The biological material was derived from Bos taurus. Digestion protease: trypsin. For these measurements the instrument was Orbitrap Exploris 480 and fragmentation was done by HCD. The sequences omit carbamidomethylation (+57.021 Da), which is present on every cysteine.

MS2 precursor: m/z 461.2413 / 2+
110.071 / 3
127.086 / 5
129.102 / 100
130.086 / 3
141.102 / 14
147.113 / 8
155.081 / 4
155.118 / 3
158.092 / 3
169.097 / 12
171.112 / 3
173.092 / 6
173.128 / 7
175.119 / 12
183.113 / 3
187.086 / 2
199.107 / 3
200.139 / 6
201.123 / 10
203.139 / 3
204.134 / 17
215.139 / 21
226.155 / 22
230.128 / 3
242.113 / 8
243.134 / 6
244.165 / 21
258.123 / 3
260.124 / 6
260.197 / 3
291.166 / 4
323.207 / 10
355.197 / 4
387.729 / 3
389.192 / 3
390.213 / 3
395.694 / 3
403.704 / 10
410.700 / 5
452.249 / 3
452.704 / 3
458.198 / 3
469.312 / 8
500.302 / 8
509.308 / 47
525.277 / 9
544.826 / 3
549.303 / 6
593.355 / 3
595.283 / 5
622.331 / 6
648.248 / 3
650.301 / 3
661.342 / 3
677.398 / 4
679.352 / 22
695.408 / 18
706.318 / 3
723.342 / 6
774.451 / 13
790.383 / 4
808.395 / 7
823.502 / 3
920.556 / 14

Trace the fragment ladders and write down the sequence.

Precursor m/z 461.2413, charge 2+, neutral mass 920.468 Da.

y series, C-terminal residue first, counted from water plus a proton (19.018):
y1 147.113: +128.095 = K
y2 204.134: +57.021 = G
y3 291.166: +87.032 = S
y5 525.277: +234.111 = a gap, perhaps A + Y, or F + S, or H + P
y6 622.331: +97.054 = P
y7 679.352: +57.021 = G
y8 808.395: +129.043 = E
From the last y ion up to MH+: 113.08 = L/I

From these steps alone: LEGP<gap 234.111>SGK. L = Leu or Ile.

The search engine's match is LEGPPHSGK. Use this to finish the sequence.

- PH: calculated 234.112, observed 234.111
The whole peptide comes to 920.472 Da, against 920.468 measured.

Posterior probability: 99%
Peak annotations: [(110.071, "imm. H"), (129.102, "y1-H2O"), (130.086, "y1-NH3"), (147.113, "y1"), (204.134, "y2"), (215.139, "a2"), (243.134, "b2"), (291.166, "y3"), (389.192, "internal GPPH"), (395.694, "y8-H2O 2+"), (525.277, "y5"), (622.331, "y6"), (661.342, "y7-H2O"), (679.352, "y7"), (790.383, "y8-H2O"), (808.395, "y8")]